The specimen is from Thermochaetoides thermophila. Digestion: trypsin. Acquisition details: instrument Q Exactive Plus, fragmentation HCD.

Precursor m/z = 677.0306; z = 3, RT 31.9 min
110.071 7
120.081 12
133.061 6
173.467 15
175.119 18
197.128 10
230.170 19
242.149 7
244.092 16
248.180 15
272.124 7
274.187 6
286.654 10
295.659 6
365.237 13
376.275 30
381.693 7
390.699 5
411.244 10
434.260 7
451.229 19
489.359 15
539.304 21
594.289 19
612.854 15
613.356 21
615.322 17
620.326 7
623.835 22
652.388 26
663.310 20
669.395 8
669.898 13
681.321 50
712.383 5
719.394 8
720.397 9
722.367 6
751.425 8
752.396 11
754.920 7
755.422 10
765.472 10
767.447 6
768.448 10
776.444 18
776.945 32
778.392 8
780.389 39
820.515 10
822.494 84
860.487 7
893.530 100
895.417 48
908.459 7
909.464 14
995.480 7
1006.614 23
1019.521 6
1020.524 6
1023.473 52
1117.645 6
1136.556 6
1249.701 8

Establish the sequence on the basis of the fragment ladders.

The uncharged mass of the precursor at m/z 677.0306 (3+) is 2028.070 Da.

The y series is read from the C-terminus and starts from water plus a proton (19.018):
y1 175.119: +156.101 = R
y2 274.187: +99.068 = V
y3 411.244: +137.057 = H
y4 539.304: +128.060 = Q
y5 652.388: +113.084 = L/I
y6 765.472: +113.084 = L/I
y7 822.494: +57.022 = G
y8 893.530: +71.036 = A
y9 1006.614: +113.084 = L/I
y11 1249.701: +243.087 = a gap, perhaps D + Q, or E + N, or G + W
Last y ion to MH+: 779.38 = a gap that this step does not resolve

b ions: N-terminus first, starting mass one proton (1.007):
b2 434.260: +433.253 = a gap, perhaps F + G, after taking off the terminal +229.16
b3 594.289: +160.029 = C(+57.02)
b4 681.321: +87.032 = S
b5 780.389: +99.068 = V
b6 895.417: +115.028 = D
b7 1023.473: +128.056 = Q
b8 1136.556: +113.083 = L/I

The steps fix [gap 433.253]C[Carbamidomethyl]SVDQLAGLLQHVR, where a mass stands for residues that they leave open. Any L could be I.

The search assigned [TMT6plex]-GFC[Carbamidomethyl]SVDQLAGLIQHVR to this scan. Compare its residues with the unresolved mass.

433.253: [TMT6plex]-GF, 433.253 by calculation
Total: 2028.078 Da calculated, 2028.070 Da from the precursor.

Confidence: 99%
Fragment assignments: 110.071 -> Imm-H, 120.081 -> Imm-F, 175.119 -> y1, 230.170 -> whole tag, 242.149 -> int. QL, 244.092 -> int. DQ, 274.187 -> y2, 411.244 -> y3, 434.260 -> b2, 539.304 -> y4, 594.289 -> b3, 652.388 -> y5, 663.310 -> b4-H2O, 681.321 -> b4, 752.396 -> a5, 765.472 -> y6, 780.389 -> b5, 822.494 -> y7, 893.530 -> y8, 895.417 -> b6, 995.480 -> a7, 1006.614 -> y9, 1023.473 -> b7, 1117.645 -> y10-NH3, 1136.556 -> b8, 1249.701 -> y11